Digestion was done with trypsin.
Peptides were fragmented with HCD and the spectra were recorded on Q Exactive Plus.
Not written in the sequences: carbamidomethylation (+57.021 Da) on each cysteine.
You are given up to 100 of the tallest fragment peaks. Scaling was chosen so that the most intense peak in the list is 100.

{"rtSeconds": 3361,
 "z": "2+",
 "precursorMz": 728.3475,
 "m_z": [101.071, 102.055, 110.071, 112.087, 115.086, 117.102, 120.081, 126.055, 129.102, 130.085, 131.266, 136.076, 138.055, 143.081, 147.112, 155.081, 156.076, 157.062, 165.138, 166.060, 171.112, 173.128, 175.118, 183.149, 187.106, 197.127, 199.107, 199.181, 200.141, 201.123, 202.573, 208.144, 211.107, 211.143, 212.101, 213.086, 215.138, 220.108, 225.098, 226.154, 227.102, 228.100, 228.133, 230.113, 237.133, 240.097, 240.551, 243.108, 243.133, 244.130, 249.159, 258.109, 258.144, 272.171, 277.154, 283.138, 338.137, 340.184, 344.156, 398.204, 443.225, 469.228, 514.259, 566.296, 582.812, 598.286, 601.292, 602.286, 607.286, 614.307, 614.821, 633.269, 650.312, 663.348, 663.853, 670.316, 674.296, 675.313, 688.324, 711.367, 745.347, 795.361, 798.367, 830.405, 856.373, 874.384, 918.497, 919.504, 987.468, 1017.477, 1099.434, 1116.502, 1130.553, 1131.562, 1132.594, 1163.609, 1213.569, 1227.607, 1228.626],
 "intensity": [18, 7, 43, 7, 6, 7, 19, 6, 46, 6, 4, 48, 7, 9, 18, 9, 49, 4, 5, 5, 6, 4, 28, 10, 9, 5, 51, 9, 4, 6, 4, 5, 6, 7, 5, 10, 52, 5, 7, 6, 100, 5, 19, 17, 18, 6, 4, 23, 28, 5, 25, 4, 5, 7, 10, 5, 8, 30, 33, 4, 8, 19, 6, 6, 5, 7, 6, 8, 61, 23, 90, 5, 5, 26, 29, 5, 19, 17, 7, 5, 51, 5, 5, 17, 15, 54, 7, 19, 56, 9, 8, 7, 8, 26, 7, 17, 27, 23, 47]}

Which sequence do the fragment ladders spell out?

The uncharged mass of the precursor at m/z 728.3475 (2+) is 1454.680 Da.

The y-ion series, read from the C-terminus, with a start of 19.018 (water plus a proton):
y1 156.076: +137.058 = H
y2 243.108: +87.032 = S
y3 344.156: +101.048 = T
y4 443.225: +99.069 = V
y5 514.259: +71.034 = A
y6 601.292: +87.033 = S
y7 688.324: +87.032 = S
y8 745.347: +57.023 = G
y9 874.384: +129.037 = E
y10 987.468: +113.084 = L/I
y11 1116.502: +129.034 = E
y12 1213.569: +97.067 = P
Beyond the last y ion, up to the whole peptide (MH+): 242.12 = possibly E + L/I, or K + N, or N + Q

b ladder (N-terminus first), start = proton (1.007):
b2 243.133: +242.126 = possibly E + L/I, or K + N
b3 340.184: +97.051 = P
b4 469.228: +129.044 = E

What the steps support is <242.126>PELEGSSAVTSH; they leave the rest open. Each L may be isoleucine.

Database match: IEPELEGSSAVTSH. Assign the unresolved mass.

IE accounts for the 242.126 gap (calc. 242.127).
Total: 1454.689 Da calculated, 1454.680 Da from the precursor.

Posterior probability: 0.90
Marked peaks: 156.08 [y1], 243.11 [y2], 344.16 [y3], 443.23 [y4], 514.26 [y5], 601.29 [y6], 688.32 [y7], 745.35 [y8], 874.38 [y9], 987.47 [y10], 1116.50 [y11], 1213.57 [y12], 607.29 [y12++], 243.13 [b2], 340.18 [b3], 469.23 [b4], 225.10 [y2-H2O], 670.32 [y7-H2O], 856.37 [y9-H2O], 598.29 [y12-H2O++], 215.14 [a2], 258.14 [int. SAV], 102.06 [imm E], 110.07 [imm H]